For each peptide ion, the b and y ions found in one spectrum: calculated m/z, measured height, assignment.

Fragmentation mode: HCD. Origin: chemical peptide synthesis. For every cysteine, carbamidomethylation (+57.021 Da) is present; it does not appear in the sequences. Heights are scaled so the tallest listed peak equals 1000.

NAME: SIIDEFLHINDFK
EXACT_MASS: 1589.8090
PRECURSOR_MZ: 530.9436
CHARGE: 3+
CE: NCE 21
                MZ relative abundance         annotation
========================================================
          147.1128                  6                y1+
          201.1234                196                b2+
          294.1812                 62                y2+
          314.2074                 15                b3+
          387.2007                  3               y6++
          409.2082                  2                y3+
          429.2344                  2                b4+
          443.7427                  2               y7++
          478.2478                  1               b8++
          517.2769                  9               y8++
          523.2511                  7                y4+
          558.2770                  1                b5+
          581.7982                 34               y9++
          636.3351                  7                y5+
          639.3117                172              y10++
          649.3248                  4              b11++
          695.8537               1000              y11++
          705.3454                  1                b6+
          752.3958                  6              y12++
          773.3940                 15                y6+
          886.4781                  6                y7+
         1033.5465                  3                y8+
         1162.5891                  1                y9+
         1277.6161                  1               y10+

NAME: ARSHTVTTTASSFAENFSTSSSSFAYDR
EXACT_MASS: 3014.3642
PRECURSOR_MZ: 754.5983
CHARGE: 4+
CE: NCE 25
                MZ relative abundance         annotation
========================================================
          175.1190                210                y1+
          453.2092                213                y3+
          478.2514                285               b9++
          513.7700                278              b10++
          524.2463                271                y4+
          557.2860                441              b11++
          600.8020                208              b12++
          603.6236                421             b17+++
          632.6343                122             b18+++
          652.3525                183                b6+
          671.3148                381                y5+
          674.3362                215              b13++
          709.8548                199              b14++
          758.3468                396                y6+
          774.3761                509              b15++
          831.3823               1000             b24+++
          831.3975               1000              b16++
          845.3788                563                y7+
          904.9318                320              b17++
          932.4108                490                y8+
          948.4478                180              b18++
         1019.4429                730                y9+
         1120.4906                584               y10+
         1207.5226                381               y11+

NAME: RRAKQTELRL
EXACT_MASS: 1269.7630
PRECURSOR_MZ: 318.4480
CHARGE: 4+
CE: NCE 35
                MZ relative abundance         annotation
========================================================
          132.1019                 42                y1+
          157.1084                211               b2++
          171.4520                 10              b4+++
          192.6269                116               b3++
          214.1382                 25              b5+++
          256.6744                494               b4++
          288.2030               1000                y2+
          313.2095                 20                b2+
          320.7037                165               b5++
          371.2275                 37               b6++
          384.2466                148                b3+
          401.2871                634                y3+
          435.7488                 17               b7++
          530.3297                179                y4+
          631.3774                 44                y5+

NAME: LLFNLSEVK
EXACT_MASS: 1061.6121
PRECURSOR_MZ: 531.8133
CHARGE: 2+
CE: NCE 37
                MZ relative abundance         annotation
========================================================
          147.1128                211                y1+
          227.1754                514                b2+
          246.1812                414                y2+
          374.2438                 14                b3+
          418.7292                  8               y7++
          462.2558                555                y4+
          475.2713                  4               y8++
          488.2867                 34                b4+
          575.3399                336                y5+
          601.3708                  4                b5+
          689.3828                486                y6+
          836.4512               1000                y7+
          949.5353                182                y8+

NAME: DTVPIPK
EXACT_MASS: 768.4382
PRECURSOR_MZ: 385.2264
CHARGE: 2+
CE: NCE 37
                MZ relative abundance         annotation
========================================================
          147.1128                155                y1+
          217.0819                106                b2+
          227.6548                 20               y4++
          244.1656               1000                y2+
          316.1503                  1                b3+
          357.2496                 24                y3+
          454.3024                 55                y4+
          553.3708                 15                y5+

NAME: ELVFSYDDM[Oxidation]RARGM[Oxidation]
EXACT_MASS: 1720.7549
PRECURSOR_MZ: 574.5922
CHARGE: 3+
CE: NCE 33
                MZ relative abundance         annotation
========================================================
          166.0532                139                y1+
          223.0747                 14                y2+
          243.1339                418                b2+
          342.2024                 64                b3+
          377.1783                177               y6++
          379.1758                 11                y3+
          434.6918                129               y7++
          450.2129                 11                y4+
          492.2053                 61               y8++
          573.7369                239               y9++
          617.2530                826              y10++
          690.7872               1000              y11++
          740.3214                426              y12++
          796.8634                 15              y13++

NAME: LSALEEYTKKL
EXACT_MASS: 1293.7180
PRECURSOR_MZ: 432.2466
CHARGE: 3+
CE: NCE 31
                MZ relative abundance         annotation
========================================================
          132.1019               1000                y1+
          201.1234                329                b2+
          260.1969                359                y2+
          272.1605                270                b3+
          388.2918                290                y3+
          455.7477                193               y7++
          512.2897                246               y8++
          591.3243                234              y10++
          652.4028                483                y5+
          781.4454                534                y6+
          910.4880                842                y7+
         1023.5721                300                y8+

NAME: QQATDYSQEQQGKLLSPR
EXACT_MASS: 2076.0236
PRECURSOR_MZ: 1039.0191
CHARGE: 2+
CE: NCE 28
                MZ relative abundance         annotation
========================================================
          175.1190                 40                y1+
          257.1244                218                b2+
          272.1717                559                y2+
          328.1616                149                b3+
          359.2037               1000                y3+
          429.2092                 36                b4+
          472.2878                381                y4+
          544.2361                198                b5+
          585.3719                598                y5+
          642.3569                 22              y11++
          685.8730                 95              y12++
          707.2995                 73                b6+
          713.4669                 75                y6+
          767.4046                483              y13++
          770.4883                365                y7+
          794.3315                 39                b7+
          824.9181                106              y14++
          875.4420                247              y15++
          898.5469                287                y8+
          910.9605                540              y16++
          922.3901                 28                b8+
          974.9898                133              y17++
         1026.6055                409                y9+
         1051.4327                 82                b9+
         1155.6481                312               y10+
         1179.4912                 69               b10+
         1283.7067                237               y11+
         1307.5498                 28               b11+
         1370.7386                390               y12+
         1492.6663                 30               b13+
         1533.8020                268               y13+
         1648.8290                 70               y14+
         1718.8344                 65               b15+
         1749.8766                 38               y15+
         1820.9137                 73               y16+

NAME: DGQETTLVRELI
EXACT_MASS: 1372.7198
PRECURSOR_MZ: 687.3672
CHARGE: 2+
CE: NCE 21
                MZ relative abundance         annotation
========================================================
          132.1019                 96                y1+
          173.0557                 34                b2+
          245.1860                168                y2+
          301.1143                229                b3+
          374.2286                 71                y3+
          430.1569                276                b4+
          500.7565                 69               b9++
          530.3297                719                y4+
          531.2045                163                b5+
          537.3137                  9               y9++
          565.2778               1000              b10++
          601.3430                 98              y10++
          621.8199                801              b11++
          629.3981                477                y5+
          629.8537                 21              y11++
          632.2522                 81                b6+
          742.4822                240                y6+
          745.3363                146                b7+
          843.5298                337                y7+
          844.4047                196                b8+
          944.5775                336                y8+
         1000.5058                101                b9+
         1073.6201                209                y9+
         1129.5483                323               b10+
         1242.6324                 69               b11+